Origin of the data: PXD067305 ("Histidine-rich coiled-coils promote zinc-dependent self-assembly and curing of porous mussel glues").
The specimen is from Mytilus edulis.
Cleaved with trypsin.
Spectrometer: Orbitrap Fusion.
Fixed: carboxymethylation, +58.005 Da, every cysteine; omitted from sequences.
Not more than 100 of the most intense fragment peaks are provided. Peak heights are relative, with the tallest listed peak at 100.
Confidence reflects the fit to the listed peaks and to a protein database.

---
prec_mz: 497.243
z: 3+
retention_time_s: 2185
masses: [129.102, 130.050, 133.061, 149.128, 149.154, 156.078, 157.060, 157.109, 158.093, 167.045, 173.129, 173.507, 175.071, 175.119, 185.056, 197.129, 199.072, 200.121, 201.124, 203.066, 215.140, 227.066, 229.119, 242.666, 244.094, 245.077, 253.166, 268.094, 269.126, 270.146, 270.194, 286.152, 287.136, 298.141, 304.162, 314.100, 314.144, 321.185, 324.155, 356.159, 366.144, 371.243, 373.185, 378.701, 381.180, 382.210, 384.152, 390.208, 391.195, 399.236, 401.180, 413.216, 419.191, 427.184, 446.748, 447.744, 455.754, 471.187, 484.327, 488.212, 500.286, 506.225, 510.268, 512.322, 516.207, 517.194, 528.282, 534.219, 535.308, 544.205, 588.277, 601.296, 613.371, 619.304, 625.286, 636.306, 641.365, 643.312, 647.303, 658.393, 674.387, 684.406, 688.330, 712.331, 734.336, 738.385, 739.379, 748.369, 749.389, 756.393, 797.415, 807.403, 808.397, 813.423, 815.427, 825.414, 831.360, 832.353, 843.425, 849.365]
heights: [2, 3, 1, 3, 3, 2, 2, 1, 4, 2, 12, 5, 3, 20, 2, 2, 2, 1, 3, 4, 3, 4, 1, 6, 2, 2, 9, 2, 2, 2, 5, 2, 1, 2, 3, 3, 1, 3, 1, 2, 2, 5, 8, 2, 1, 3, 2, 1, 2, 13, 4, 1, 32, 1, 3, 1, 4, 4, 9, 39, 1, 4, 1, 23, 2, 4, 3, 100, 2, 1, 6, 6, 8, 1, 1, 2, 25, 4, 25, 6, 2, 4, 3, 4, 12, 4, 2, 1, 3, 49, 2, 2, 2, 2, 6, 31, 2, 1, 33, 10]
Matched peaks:
175.119  y1+
304.162  y2+
419.191  y3+
534.219  y4+
647.303  y5+
324.155  y5++
734.336  y6+
849.365  y7+
270.194  b2+
399.236  b3+
200.121  b3++
512.322  b4+
641.365  b5+
321.185  b5++
756.393  b6+
378.701  b6++
843.425  b7+
157.109  y1-H2O+
158.093  y1-NH3+
286.152  y2-H2O+
287.136  y2-NH3+
401.180  y3-H2O+
516.207  y4-H2O+
517.194  y4-NH3+
831.360  y7-H2O+
253.166  b2-NH3+
382.210  b3-NH3+
738.385  b6-H2O+
825.414  b7-H2O+
413.216  b7-H2O++
371.243  a3+
484.327  a4+
613.371  a5+
815.427  a7+
173.129  int. SL-CO
175.071  int. DS-CO
185.056  int. DS-H2O
201.124  int. SL
203.066  int. DS
227.066  int. ED-H2O
229.119  int. LD
245.077  int. ED
528.282  int. RELE
Sequences that fit: {"IRELEDSLDS(fo)ER": "90%"}
Calculated mass: 1488.7056 Da; Protein: Paramyosin (MEDL_24660, A0A8S3RM96); Protein's organism: Mytilus edulis